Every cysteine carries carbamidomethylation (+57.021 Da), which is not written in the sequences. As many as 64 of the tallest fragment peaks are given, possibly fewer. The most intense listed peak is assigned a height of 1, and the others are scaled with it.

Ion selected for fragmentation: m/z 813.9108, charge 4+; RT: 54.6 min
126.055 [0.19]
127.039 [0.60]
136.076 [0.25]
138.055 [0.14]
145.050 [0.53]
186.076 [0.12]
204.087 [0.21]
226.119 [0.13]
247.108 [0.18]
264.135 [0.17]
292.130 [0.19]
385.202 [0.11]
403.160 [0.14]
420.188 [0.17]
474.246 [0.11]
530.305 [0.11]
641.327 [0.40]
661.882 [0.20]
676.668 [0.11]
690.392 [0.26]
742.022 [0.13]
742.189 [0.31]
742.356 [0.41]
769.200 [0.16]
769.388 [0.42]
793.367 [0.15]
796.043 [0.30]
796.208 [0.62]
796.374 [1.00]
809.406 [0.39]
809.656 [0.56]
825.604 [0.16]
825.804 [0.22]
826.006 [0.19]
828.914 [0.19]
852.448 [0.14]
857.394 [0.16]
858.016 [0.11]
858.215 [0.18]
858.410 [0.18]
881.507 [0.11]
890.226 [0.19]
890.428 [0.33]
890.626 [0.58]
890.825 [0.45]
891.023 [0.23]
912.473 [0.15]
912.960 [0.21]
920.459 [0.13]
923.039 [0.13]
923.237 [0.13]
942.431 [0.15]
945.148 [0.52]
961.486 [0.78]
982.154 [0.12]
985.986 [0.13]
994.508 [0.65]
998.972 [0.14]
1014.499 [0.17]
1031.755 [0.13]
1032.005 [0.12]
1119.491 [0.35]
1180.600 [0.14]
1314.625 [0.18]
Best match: QYQPAPAHPAAGAAPPAPAQTHQPQPPGGASGAR
Estimated confidence: low
Neutral mass: 3251.614 Da
Fragment matches:
y20++: 961.486
y11: 994.508
prec-NH3++++: 809.656
y31+++: 945.148
y20+++: 641.327
prec-H2O++++: 809.406
immonium Y: 136.076
y19++: 912.960
y17++: 828.914
b2: 292.130
b14-NH3: 1314.625
a2: 264.135
b3: 420.188
b3-NH3: 403.160
y26++: 1180.600
y9++: 385.202
int(PAPAH): 474.246

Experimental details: The material is from Bombyx mori. The study characterises the N-glycome and N-glycoproteome of the silkworm Bombyx mori larvae and pupae, including virus-susceptible and virus-resistant strains, and finds glucuronylated and phosphorylcholine-modified glycans. The deposited run is a HILIC-enriched tryptic glycopeptide sample used to identify which proteins carry these glycans. Conditions of this sample: extract: HILIC glycopeptide enrichment, trypsin in-solution digest. Peptides were produced with trypsin as the protease. Mass spectrometer: Q Exactive HF. Fragmentation method: HCD.